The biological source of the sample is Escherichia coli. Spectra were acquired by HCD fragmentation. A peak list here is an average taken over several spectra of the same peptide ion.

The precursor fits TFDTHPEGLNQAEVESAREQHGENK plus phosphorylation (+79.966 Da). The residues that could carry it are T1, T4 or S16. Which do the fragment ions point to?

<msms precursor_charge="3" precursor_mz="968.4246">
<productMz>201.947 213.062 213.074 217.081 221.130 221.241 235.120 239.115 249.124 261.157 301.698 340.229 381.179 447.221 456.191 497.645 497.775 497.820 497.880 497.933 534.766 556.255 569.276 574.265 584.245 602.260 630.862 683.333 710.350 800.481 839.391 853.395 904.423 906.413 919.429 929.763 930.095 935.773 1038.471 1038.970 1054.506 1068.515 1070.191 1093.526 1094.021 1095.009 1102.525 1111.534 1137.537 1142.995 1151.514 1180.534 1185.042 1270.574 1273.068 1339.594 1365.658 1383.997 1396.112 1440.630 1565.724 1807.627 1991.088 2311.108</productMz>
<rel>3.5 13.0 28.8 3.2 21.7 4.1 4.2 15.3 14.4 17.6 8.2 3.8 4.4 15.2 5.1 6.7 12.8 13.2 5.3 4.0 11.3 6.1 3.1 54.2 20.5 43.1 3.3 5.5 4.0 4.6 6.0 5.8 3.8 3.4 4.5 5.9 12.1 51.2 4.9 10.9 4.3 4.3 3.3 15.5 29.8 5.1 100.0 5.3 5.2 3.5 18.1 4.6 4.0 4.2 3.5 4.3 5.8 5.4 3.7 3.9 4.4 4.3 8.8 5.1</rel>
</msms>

It is S16, and not T4, that fits b5 at 602.260, y18^2+ at 1038.471 and b13 at 1440.630. b2 at 249.124, b5 at 602.260 and y18^2+ at 1038.471 will fit S16 but will not fit T1. site: S16 | peptide: TFDTHPEGLNQAEVES[Phospho]AREQHGENK.

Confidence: 0.99
Peak labels:
1102.53	y20-H3PO4^2+
574.27	a5
935.77	prec-H3PO4^3+
602.26	b5
221.13	a2
584.25	b5-H2O
1151.51	y20^2+
261.16	y2
239.12	int TH
447.22	y4
249.12	b2
534.77	y9^2+
1038.97	y18^2+ iso1
1365.66	y12-H3PO4
683.33	y12-H3PO4^2+
1137.54	y10-H3PO4
1038.47	y18^2+
1565.72	y14-H3PO4
1068.52	y9
235.12	int HP
1270.57	y22^2+
1440.63	b13
904.42	y16-H3PO4^2+
1143.00	y20-NH3^2+
1273.07	b23-H3PO4^2+
217.08	int DT
569.28	y10-H3PO4^2+